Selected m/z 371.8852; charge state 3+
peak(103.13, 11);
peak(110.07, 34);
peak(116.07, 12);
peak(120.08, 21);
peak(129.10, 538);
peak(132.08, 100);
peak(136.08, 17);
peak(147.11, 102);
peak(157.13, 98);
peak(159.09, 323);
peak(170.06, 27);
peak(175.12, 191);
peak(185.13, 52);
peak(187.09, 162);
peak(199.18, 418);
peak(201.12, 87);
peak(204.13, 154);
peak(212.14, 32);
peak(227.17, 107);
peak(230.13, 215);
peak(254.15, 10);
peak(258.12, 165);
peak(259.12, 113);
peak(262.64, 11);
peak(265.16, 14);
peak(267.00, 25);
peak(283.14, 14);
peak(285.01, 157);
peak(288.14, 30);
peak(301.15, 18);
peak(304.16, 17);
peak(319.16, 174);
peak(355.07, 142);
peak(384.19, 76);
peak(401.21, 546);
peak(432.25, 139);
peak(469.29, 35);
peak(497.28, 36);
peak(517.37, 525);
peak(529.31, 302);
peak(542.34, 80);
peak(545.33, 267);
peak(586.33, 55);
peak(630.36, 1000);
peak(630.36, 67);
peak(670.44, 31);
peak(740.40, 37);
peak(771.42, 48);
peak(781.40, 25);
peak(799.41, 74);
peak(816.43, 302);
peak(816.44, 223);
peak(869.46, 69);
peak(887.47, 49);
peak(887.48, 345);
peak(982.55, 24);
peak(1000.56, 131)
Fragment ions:
mz,ion
175.12,y1 +R
304.16,y2 +E
401.21,y3 +P
529.31,y4 +K
265.16,y4 2+
630.36,y5 +T
816.44,y6 +W
887.48,y7 +A
1000.56,y8 +L
384.19,y3-NH3
799.41,y6-NH3
869.46,y7-H2O
982.55,y8-H2O
199.18,a2
157.13,internal LA-CO
185.13,internal LA
258.12,internal AW
288.14,internal WT
159.09,Imm-W
Likeliest peptide: LLAWTKPER
Match confidence: secure
PTMs: none; Calculated mass: 1112.6342 Da; Precursor mass error: -0.4 ppm; Backbone bonds with an ion: 8 of 8; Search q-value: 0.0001; Precursor neutral mass: 1112.634 Da; Stretches of unproven order: none

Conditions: Protein digestion was performed with trypsin.